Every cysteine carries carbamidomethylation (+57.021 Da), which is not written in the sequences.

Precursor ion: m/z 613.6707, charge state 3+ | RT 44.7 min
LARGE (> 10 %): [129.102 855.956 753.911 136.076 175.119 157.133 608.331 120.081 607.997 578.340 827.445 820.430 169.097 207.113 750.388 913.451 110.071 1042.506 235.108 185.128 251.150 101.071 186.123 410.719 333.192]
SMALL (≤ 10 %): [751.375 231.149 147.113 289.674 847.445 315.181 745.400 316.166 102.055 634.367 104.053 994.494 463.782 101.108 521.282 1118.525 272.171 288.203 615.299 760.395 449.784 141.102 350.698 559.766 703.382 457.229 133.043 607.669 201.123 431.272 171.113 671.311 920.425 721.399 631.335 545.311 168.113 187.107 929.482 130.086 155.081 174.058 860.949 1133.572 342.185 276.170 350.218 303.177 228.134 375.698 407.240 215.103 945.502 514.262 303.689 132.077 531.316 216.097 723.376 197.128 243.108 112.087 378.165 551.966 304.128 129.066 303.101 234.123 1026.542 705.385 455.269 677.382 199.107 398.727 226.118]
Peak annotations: 855.956 y14^2+; 753.911 y12^2+; 136.076 Imm-Y; 175.119 y1; 608.331 precursor-17^3+ 13C; 120.081 Imm-F; 607.997 precursor-17^3+; 578.340 y4; 827.445 y13^2+; 169.097 b2-17; 207.113 b4-17^2+; 750.388 y6; 913.451 y7; 101.071 Imm-Q; 186.123 b2; 333.192 b3; 289.674 y4^2+; 847.445 y14-17^2+; 315.181 b3-18; 745.400 y12-17^2+; 316.166 b3-17; 463.782 b8^2+; 101.108 a1; 350.698 b6^2+; 457.229 y7^2+; 607.669 precursor-18^3+; 431.272 y3; 631.335 b11^2+; 545.311 b9^2+; 168.113 b2-18; 342.185 b6-17^2+; 276.170 internal FK; 303.177 y2; 375.698 y6^2+; 407.240 b7^2+; 112.087 Imm-R-17; 551.966 y13^3+; 1026.542 y8; 705.385 y11^2+; 455.269 b8-17^2+; 398.727 b7-17^2+
Peptide matches:
- KGFPNRILYGDFKQR (99%)
PTMs: none; Theoretical neutral mass: 1837.9951 Da; Precursor mass error: -2.6 ppm; Matched intensity: 56%; Source protein: Myosin-3 (MYH3, P11055); Position in protein: 708-722; Organism: Homo sapiens

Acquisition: Taxonomy: Homo sapiens. The proteins had been digested by trypsin. Acquired with HCD fragmentation.